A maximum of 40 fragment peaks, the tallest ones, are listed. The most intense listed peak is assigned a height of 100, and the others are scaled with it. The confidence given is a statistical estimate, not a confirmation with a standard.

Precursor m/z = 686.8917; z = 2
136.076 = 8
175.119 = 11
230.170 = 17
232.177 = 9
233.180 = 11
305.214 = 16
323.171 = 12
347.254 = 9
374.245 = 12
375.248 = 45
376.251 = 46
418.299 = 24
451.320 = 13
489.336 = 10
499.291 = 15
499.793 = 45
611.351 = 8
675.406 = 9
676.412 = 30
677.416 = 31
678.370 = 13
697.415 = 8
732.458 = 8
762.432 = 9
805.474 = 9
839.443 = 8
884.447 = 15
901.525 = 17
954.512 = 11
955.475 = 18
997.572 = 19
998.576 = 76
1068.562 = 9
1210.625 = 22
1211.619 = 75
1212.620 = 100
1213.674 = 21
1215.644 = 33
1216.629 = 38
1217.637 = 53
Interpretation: [+304.2071]-LASGEC[+57.0215]K[+304.2071]
Confidence in the match: 90%
Modified residues: a TMTpro tag on the N-terminus, carbamidomethylation on C6 and a TMTpro tag on K7
Chemical formula: C46[13C]14H103N11[15N]4O18S
Error: +0.8 ppm
Explained intensity: 10%
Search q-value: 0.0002
From protein: Disintegrin and metalloproteinase domain-containing protein 22 (Adam22, Q9R1V6)
Precursor neutral mass: 1371.769 Da
Peak identities: 305.214 = intact tag, 418.299 = b1, 451.320 = y1, 489.336 = b2, 611.351 = y2, 762.432 = b5, 884.447 = y5

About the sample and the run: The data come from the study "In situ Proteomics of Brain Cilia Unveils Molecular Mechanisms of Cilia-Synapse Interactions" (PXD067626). Organism(s): Mus musculus. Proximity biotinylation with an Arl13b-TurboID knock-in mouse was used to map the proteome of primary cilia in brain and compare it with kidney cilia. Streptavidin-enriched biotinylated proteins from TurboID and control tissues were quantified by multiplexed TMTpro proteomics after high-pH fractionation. Conditions of this sample: extract: streptavidin-enriched biotinylated proteins; fraction: fraction 5. Protein digestion was performed with trypsin. MS/MS fragmentation: HCD.